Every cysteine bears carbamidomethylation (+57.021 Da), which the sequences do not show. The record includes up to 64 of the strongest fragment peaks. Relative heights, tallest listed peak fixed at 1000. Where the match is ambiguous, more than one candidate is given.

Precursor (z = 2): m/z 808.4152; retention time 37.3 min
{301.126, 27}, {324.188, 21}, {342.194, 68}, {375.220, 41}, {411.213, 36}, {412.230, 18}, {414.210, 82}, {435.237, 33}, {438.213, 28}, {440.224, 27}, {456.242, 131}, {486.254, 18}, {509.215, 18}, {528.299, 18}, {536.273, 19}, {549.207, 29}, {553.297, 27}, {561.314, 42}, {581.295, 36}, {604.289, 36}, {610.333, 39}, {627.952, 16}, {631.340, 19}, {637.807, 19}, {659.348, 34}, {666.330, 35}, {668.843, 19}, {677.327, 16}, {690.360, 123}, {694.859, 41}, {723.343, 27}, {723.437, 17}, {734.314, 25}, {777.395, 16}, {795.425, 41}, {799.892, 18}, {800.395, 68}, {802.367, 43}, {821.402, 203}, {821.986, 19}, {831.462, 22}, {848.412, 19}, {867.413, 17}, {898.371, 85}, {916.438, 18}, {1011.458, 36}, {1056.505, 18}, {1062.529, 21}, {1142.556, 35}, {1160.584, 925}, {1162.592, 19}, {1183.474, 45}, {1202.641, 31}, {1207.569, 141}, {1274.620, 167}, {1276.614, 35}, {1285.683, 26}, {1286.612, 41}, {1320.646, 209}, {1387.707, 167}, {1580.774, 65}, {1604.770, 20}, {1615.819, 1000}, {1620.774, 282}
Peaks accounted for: y3 +LDK 375.220, y5 +SV 561.314, y6 +E 690.360, y7 +M 821.402, y7(2+) 411.213, y10 +PEI 1160.584, y11 +N 1274.620, y11(2+) 637.807, y12 +L 1387.707, b3 +EVL 342.194, b4 +N 456.242, b5 +P 553.297, b7 +EI 795.425, b10 +MES 1142.556, b3-H2O 324.188, b5-NH3 536.273, b7-H2O 777.395, precursor-NH3(2+) 799.892, precursor 1615.819
Best match: EVLNPEIMESVLDK, 99%
Elemental formula: C70H118N16O25S
Calculated mass: 1614.8175 Da
Precursor mass error: -1.0 ppm
Backbone bonds with an ion: 9 of 13
Observed mass: 1614.816 Da
Residues whose order the peaks leave open: E1-V2, E6-I7, L12-K14

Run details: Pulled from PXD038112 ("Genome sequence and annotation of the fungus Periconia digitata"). The sample was obtained from Periconia digitata. Experimental condition: strain: Y3 (CNCM I-4278); material: mycelium. Cleaved with trypsin. Spectrometer: timsTOF Pro.